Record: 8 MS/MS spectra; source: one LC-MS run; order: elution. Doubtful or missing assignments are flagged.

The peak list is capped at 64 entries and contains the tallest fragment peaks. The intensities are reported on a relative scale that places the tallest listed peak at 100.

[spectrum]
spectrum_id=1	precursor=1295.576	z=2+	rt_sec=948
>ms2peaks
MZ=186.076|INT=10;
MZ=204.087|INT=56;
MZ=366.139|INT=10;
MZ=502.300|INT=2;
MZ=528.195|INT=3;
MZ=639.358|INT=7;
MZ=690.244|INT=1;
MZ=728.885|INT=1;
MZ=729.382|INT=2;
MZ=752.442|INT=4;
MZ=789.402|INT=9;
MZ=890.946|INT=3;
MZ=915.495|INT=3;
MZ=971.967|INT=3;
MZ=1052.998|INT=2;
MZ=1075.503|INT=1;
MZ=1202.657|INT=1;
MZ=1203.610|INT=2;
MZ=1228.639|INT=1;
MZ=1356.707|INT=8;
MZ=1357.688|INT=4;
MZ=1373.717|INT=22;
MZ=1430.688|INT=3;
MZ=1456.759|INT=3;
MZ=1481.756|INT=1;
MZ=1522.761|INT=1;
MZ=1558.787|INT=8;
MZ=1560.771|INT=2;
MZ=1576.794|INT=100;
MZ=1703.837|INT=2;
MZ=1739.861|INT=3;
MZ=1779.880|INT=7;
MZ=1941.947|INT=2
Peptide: GN(HexNAc2Hex5)SSLYLHQNIK (90%)
Fragment assignments: HexNAc-H2O (186.076); HexNAc (204.087); HexHexNAc (366.139); y4 (502.300); Hex2HexNAc (528.195); y5 (639.358); y6 (752.442); y7 (915.495); y10 (1202.657); Y0 (1373.717); Y1 (1576.794); Y2 (1779.880); Y3 (1941.947)

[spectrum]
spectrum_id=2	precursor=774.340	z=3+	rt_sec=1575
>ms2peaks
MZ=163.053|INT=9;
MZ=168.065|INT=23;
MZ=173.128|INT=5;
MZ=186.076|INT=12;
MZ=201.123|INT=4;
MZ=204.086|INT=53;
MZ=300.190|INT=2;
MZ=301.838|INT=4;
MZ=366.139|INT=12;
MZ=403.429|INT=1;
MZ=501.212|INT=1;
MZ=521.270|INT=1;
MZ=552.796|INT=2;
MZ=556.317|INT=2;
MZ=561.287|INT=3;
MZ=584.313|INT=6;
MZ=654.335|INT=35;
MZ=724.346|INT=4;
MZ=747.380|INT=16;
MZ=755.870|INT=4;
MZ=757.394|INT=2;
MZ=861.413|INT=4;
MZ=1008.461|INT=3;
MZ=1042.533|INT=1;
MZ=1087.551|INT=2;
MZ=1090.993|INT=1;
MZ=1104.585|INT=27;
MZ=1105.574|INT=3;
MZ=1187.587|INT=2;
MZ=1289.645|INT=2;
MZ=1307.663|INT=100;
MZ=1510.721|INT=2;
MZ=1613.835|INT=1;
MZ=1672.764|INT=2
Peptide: SIVFHYPN(HexNAc2Hex5)K (90%)
Fragment assignments: HexNAc-2H2O (168.065); a2 (173.128); HexNAc-H2O (186.076); b2 (201.123); HexNAc (204.086); b3 (300.190); HexHexNAc (366.139); y4 (521.270); Y0²⁺ (552.796); b5 (584.313); Y1²⁺ (654.335); b6 (747.380); Y2²⁺ (755.870); Y0 (1104.585); Y1 (1307.663)

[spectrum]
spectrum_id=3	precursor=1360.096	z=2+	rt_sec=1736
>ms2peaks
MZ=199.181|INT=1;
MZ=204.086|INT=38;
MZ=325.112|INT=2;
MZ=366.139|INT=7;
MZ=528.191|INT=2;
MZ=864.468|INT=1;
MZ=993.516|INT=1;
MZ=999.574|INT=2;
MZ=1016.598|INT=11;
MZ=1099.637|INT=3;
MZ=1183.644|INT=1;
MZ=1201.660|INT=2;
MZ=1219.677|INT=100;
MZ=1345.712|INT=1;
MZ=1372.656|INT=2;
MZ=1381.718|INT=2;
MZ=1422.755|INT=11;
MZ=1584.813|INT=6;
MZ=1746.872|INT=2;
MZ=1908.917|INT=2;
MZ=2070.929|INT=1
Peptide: not identified

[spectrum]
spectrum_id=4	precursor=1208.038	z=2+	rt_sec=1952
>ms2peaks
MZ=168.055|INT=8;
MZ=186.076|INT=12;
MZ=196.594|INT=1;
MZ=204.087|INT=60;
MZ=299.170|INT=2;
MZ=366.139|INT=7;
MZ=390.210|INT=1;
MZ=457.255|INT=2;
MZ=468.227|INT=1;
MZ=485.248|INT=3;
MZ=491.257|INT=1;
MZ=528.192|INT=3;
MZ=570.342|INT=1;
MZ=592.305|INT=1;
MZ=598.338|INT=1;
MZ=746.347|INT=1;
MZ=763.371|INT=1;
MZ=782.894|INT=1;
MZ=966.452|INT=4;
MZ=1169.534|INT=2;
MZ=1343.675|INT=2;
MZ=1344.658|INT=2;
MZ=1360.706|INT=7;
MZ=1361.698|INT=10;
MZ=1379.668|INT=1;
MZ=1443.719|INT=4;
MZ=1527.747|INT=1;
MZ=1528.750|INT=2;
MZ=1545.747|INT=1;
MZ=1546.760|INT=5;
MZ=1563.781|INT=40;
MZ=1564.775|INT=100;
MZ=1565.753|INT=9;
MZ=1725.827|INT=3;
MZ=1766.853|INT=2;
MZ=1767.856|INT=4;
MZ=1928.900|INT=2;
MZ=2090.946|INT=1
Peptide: LANWIGN(HexNAc2Hex4)TTTNR (90%)
Fragment assignments: HexNAc-H2O (186.076); HexNAc (204.087); b3 (299.170); HexHexNAc (366.139); y3 (390.210); a4 (457.255); b4-NH3 (468.227); b4 (485.248); y4 (491.257); Hex2HexNAc (528.192); a5 (570.342); y5 (592.305); b5 (598.338); y7-NH3 (746.347); y7 (763.371); Y0 (1360.706); Y0 isotope (1361.698); Y1 (1563.781); Y2 (1766.853); Y2 isotope (1767.856); Y3 (1928.900); Y4 (2090.946)

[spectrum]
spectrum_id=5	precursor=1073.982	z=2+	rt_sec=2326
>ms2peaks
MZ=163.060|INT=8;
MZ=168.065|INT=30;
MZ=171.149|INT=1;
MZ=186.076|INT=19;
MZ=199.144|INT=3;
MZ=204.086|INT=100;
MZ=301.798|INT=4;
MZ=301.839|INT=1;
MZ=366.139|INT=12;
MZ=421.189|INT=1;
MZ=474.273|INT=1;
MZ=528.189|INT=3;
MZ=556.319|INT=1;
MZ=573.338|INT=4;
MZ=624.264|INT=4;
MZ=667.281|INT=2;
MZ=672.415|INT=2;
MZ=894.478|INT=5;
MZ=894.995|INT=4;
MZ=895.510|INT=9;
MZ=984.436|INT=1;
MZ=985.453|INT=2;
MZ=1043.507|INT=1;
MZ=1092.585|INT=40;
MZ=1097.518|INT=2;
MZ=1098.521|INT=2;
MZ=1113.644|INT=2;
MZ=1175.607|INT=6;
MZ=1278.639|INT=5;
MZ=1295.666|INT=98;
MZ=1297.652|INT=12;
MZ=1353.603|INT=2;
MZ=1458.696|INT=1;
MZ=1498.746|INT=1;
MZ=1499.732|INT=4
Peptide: VVINFVC(cam)N(HexNAc2Hex4)K (90%)
Fragment assignments: HexNAc-2H2O (168.065); a2 (171.149); HexNAc-H2O (186.076); b2 (199.144); HexNAc (204.086); HexHexNAc (366.139); y3 (421.189); internal-VINF (474.273); Hex2HexNAc (528.189); b5-NH3 (556.319); b5 (573.338); b6 (672.415); Y0 (1092.585); Y1 (1295.666); Y2 (1498.746)

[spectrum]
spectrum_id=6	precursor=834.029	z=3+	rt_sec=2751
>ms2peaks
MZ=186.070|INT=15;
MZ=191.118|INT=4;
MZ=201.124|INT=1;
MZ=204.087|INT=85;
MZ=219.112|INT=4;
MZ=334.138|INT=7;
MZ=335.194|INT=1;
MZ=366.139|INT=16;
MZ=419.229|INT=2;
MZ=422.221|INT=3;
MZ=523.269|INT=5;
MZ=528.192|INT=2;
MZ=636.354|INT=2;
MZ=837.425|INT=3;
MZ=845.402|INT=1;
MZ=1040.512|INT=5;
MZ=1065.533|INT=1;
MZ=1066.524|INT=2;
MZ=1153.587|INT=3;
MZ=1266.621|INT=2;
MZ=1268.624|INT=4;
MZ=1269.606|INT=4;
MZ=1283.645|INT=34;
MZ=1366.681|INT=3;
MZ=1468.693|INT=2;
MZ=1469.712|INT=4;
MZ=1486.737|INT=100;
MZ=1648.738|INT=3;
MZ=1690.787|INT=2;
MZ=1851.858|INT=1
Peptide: AFDISN(HexNAc2Hex5)LTSSTK (90%)
Fragment assignments: a2 (191.118); internal-IS (201.124); HexNAc (204.087); b2 (219.112); b3 (334.138); y3 (335.194); HexHexNAc (366.139); y4 (422.221); y5 (523.269); Hex2HexNAc (528.192); y6 (636.354); y8 (837.425); b8-NH3 (845.402); y10 (1065.533); Y0 (1283.645); Y1 (1486.737); Y3 (1851.858)

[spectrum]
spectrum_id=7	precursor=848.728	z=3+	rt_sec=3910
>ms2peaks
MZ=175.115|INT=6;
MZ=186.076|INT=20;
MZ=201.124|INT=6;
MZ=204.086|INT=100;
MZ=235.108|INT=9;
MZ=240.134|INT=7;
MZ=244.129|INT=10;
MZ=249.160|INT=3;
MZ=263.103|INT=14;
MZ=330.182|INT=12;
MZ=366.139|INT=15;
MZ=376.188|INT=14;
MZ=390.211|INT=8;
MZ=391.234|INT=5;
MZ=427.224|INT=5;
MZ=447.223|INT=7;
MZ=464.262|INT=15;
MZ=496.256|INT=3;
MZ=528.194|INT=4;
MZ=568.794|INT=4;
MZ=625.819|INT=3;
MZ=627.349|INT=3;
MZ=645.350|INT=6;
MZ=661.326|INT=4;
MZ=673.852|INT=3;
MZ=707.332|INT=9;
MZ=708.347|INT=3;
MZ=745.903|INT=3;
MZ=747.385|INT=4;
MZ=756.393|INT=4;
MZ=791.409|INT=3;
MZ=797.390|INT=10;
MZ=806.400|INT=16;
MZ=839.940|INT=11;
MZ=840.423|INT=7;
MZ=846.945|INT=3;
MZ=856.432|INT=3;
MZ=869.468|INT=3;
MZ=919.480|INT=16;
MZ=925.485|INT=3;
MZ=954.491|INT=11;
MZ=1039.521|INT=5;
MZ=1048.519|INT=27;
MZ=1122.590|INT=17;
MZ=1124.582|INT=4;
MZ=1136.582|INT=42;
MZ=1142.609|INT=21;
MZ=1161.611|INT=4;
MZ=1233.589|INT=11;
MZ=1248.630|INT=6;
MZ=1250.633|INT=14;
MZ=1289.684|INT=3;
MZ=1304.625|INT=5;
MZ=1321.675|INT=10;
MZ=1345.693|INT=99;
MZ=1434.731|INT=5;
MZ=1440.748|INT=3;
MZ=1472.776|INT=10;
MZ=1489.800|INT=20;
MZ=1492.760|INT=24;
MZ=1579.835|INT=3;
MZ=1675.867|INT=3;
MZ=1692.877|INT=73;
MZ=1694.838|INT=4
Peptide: ISFPSLEIVN(HexNAc2Hex4)GSAR (90%)
Fragment assignments: HexNAc-H2O (186.076); b2 (201.124); HexNAc (204.086); b3-H2O (330.182); HexHexNAc (366.139); y4 (390.211); Hex2HexNAc (528.194); b6-H2O (627.349); b6 (645.350); b7-H2O (756.393); Y1²⁺ (846.945); b8-H2O (869.468); y11 (1142.609); y12 (1289.684); Y0 (1489.800); Y1 (1692.877)

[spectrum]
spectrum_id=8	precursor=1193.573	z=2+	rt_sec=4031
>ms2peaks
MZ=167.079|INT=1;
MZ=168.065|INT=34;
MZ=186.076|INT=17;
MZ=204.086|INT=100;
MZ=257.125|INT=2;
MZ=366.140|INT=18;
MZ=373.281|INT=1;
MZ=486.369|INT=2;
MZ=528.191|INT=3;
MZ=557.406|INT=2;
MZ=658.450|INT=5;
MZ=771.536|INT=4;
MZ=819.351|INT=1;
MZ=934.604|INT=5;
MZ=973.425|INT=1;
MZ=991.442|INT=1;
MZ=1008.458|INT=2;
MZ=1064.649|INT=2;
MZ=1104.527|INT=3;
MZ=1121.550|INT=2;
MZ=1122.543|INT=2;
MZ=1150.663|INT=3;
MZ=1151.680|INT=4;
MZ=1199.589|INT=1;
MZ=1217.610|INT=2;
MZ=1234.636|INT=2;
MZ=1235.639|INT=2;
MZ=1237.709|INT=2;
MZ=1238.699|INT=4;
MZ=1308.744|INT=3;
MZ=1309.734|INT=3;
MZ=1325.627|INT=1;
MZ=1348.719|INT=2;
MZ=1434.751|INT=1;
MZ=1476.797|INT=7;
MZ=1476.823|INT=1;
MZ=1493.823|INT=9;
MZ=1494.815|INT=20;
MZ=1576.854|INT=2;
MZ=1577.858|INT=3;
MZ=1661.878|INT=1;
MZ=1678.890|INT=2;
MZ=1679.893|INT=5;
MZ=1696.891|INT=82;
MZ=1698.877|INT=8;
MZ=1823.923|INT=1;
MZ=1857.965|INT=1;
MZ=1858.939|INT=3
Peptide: AN(HexNAc2Hex3)ASSEYLTALLIK (90%)
Fragment assignments: HexNAc-2H2O (168.065); HexNAc-H2O (186.076); HexNAc (204.086); b3 (257.125); HexHexNAc (366.140); y3 (373.281); y4 (486.369); Hex2HexNAc (528.191); y5 (557.406); y6 (658.450); y7 (771.536); b8-NH3 (819.351); y8 (934.604); b10-NH3 (991.442); b10 (1008.458); b11-NH3 (1104.527); b11 (1121.550); y10 (1150.663); b12-NH3 (1217.610); b12 (1234.636); b12 isotope (1235.639); y11 (1237.709); y12 (1308.744); Y0 (1493.823); Y1 (1696.891)

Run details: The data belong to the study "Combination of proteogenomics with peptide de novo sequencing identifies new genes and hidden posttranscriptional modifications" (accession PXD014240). The material is from Sordaria macrospora. The sample: strain: R19027 (wild type); genotype: wild type; genome: PRJNA391581; material: mycelium; time: 7 days; medium: BMM liquid medium; method: trypsin digestion, pH 8. Digestion was done with trypsin.